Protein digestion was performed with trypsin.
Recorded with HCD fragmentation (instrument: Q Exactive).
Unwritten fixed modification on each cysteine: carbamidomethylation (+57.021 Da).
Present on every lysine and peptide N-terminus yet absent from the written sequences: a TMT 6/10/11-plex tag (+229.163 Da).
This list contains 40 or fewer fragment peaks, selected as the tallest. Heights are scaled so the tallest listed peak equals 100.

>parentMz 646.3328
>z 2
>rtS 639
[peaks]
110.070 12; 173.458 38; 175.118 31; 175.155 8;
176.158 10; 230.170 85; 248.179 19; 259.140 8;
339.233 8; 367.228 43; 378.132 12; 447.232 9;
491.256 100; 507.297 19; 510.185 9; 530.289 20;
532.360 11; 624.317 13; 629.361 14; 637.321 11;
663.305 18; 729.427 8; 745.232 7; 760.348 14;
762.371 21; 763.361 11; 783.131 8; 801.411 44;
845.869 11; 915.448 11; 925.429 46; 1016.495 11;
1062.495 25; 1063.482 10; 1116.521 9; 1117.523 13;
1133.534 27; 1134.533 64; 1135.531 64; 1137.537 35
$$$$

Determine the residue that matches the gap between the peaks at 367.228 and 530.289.
The step is 163.061; tyrosine (Y) has residue mass 163.063 and matches it.

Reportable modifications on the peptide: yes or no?
None to report.

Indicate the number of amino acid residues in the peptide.
Length: 10 residues.

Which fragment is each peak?
175.118,y1 +R
491.256,y5
663.305,y7 +GD
762.371,y8 +V
925.429,y9 +Y
367.228,b1 +H
530.289,b2 +Y
629.361,b3 +V
801.411,b5 +GD
915.448,b7 +GG
1016.495,b8 +T
259.140,y2-NH3
339.233,a1
637.321,parent-H2O(2+)
110.070,immonium H
230.170,intact tag

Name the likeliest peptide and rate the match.
HYVGDGGTTR (prob. 99%)

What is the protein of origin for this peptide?
Glycosyl hydrolase family protein (BGLC3, A0A1P8B9U3), residues 249 to 258; the same sequence is also encoded elsewhere (other genes: 3).

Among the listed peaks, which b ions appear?
b1, b2, b3, b5, b7 and b8.

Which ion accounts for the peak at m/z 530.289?
At m/z 530.289 the ion is b2, which denotes the first 2 residues (HY), charge 1+.

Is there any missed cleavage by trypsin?
None present.